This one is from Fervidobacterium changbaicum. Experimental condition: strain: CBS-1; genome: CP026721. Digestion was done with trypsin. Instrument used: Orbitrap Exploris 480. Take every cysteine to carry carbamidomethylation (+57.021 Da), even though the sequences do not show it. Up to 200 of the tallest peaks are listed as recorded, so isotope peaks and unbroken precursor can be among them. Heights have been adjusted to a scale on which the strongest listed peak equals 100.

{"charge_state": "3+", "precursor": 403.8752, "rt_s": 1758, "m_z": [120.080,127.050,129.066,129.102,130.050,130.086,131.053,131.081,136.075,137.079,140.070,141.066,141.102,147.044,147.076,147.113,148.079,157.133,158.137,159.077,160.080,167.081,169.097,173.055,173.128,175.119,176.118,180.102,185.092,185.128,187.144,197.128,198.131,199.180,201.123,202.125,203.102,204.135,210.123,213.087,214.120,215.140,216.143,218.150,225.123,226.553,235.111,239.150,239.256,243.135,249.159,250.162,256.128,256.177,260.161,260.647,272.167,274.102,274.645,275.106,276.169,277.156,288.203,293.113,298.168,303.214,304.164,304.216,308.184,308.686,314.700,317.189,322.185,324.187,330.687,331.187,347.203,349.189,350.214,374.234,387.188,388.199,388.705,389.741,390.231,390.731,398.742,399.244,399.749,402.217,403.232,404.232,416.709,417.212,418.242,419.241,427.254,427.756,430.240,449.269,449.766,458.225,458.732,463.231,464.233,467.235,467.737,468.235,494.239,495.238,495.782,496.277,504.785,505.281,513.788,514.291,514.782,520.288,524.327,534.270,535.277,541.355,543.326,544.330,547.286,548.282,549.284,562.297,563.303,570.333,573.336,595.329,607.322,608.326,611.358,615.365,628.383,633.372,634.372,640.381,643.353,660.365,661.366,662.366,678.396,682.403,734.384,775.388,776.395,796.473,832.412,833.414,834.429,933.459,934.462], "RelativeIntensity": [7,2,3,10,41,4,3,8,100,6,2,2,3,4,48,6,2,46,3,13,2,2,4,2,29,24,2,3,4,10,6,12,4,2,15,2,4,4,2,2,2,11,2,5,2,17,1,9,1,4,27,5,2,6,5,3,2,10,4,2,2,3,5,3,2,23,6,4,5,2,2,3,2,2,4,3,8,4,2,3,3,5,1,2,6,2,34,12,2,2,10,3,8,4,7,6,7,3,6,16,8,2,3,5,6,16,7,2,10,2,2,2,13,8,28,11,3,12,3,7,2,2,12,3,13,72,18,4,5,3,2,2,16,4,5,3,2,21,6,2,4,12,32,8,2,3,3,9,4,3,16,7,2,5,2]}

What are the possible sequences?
{"YLTGDLEDKR": "secure"}

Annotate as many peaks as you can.
| m/z | ion |
|---|---|
| 136.075 | immonium Y |
| 137.079 | immonium Y isotope |
| 175.119 | y1+ |
| 249.159 | a2+ |
| 250.162 | a2+ isotope |
| 274.102 | int(TGD) |
| 275.106 | int(TGD) isotope |
| 277.156 | b2+ |
| 303.214 | y2+ |
| 304.216 | y2+ isotope |
| 330.687 | y5++ |
| 331.187 | y5++ isotope |
| 350.214 | a3+ |
| 387.188 | int(LTGD) |
| 388.199 | y6++ |
| 416.709 | y7++ |
| 417.212 | y7++ isotope |
| 418.242 | y3+ |
| 458.225 | y8-H2O++ |
| 467.235 | y8++ |
| 467.737 | y8++ isotope |
| 468.235 | y8++ 2nd isotope |
| 514.782 | y9-H2O++ |
| 547.286 | y4+ |
| 643.353 | y5-NH3+ |
| 660.365 | y5+ |
| 775.388 | y6+ |
| 776.395 | y6+ isotope |
| 832.412 | y7+ |
| 833.414 | y7+ isotope |
| 933.459 | y8+ |
| 934.462 | y8+ isotope |

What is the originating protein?
Peptide ABC transporter ATP-binding protein (CBS1_10015, A0ABX5QU85), residues 149 to 158.

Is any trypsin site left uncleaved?
Count: 1. Location: after K9.